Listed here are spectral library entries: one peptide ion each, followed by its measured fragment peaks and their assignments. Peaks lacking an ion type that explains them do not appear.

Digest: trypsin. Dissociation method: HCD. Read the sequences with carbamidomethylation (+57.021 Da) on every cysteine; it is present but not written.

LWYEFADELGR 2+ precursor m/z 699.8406
102.06 ... 4 [immonium E]
120.08 ... 78 [immonium F]
136.08 ... 32 [immonium Y]
159.09 ... 26 [immonium W]
175.12 ... 10 [y1+]
215.12 ... 4 [y2-NH3+]
215.14 ... 3 [internal EL-CO]
232.14 ... 6 [y2+]
243.13 ... 4 [internal EL]
265.12 ... 10 [internal YE-CO]
272.18 ... 54 [a2+]
293.11 ... 14 [internal YE]
300.17 ... 56 [b2+]
322.15 ... 8 [y6-NH3++]
345.22 ... 12 [y3+]
440.18 ... 4 [internal YEF]
463.23 ... 6 [b3+]
474.27 ... 25 [y4+]
589.30 ... 12 [y5+]
660.33 ... 27 [y6+]
807.40 ... 48 [y7+]
918.43 ... 7 [y8-H2O+]
936.44 ... 43 [y8+]
1099.51 ... 100 [y9+]
1285.58 ... 6 [y10+]
How sure: 99%

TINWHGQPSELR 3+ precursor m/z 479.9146
101.07 ... 37 [immonium Q]
102.06 ... 24 [immonium E]
110.07 ... 51 [immonium H]
159.09 ... 9 [immonium W]
175.12 ... 21 [y1+]
187.14 ... 100 [a2+]
197.13 ... 9 [b2-H2O+]
215.14 ... 17 [b2+]
288.20 ... 13 [y2+]
438.19 ... 7 [internal NWH]
462.24 ... 20 [y8++]
601.33 ... 21 [y5+]
612.30 ... 9 [y10++]
786.41 ... 32 [y7+]
923.47 ... 15 [y8+]
How sure: 99%